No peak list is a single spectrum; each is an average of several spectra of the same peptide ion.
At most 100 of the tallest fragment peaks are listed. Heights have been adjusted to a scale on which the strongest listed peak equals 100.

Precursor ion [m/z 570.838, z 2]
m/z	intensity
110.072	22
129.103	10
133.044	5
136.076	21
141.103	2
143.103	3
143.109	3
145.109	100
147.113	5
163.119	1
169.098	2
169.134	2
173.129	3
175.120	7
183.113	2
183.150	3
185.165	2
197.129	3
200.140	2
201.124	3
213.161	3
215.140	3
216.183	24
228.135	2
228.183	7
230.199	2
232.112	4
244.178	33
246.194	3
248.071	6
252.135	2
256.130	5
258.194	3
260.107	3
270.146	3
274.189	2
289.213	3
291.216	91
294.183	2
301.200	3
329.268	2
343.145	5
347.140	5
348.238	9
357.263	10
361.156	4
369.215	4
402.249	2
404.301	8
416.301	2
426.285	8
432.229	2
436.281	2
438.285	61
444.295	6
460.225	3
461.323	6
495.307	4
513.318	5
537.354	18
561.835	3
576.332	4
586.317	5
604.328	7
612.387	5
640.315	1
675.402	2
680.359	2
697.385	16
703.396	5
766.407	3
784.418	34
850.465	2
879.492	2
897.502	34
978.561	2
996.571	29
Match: (itraq4)-VLSC(cam)VFK(itraq4)
How sure: 99%
Modified residues: an iTRAQ 4-plex tag on the N-terminus, carbamidomethylation on C4 and an iTRAQ 4-plex tag on K7; Formula: C47[13C]6H89N11[15N]2O12S; Theoretical neutral mass: 1139.6616 Da; Source protein: Fructose-bisphosphate aldolase (FBPA, Q7KQL9); Protein positions: 216-222; Taxon: Plasmodium falciparum; Order taken from the database: none
Peak labels:
145.109: tag ion
291.216: y_1+
438.285: y_2+
784.418: y_5+
897.502: y_6+
244.178: b_1+
216.183: a_1+
537.354: y_3+
697.385: y_4+
357.263: b_2+
426.285: b_3-H2O+
604.328: b_4+
444.295: b_3+
248.071: internal-SC(cam)
133.044: immonium C(cam)
586.317: b_4-H2O+
703.396: b_5+
347.140: internal-SC(cam)V
343.145: internal-LSC(cam)-H2O
576.332: a_4+
361.156: internal-LSC(cam)
232.112: internal-C(cam)V-CO
201.124: internal-LS
561.835: p-H2O++
260.107: internal-C(cam)V
460.225: internal-LSC(cam)V
173.129: internal-LS-CO
766.407: y_5-H2O+
850.465: b_6+
416.301: a_3+
879.492: y_6-H2O+
183.113: internal-LS-H2O
329.268: a_2+
680.359: y_4-NH3+
675.402: a_5+
274.189: y_1-NH3+

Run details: The specimen is from Plasmodium falciparum. Method used for fragmentation: HCD.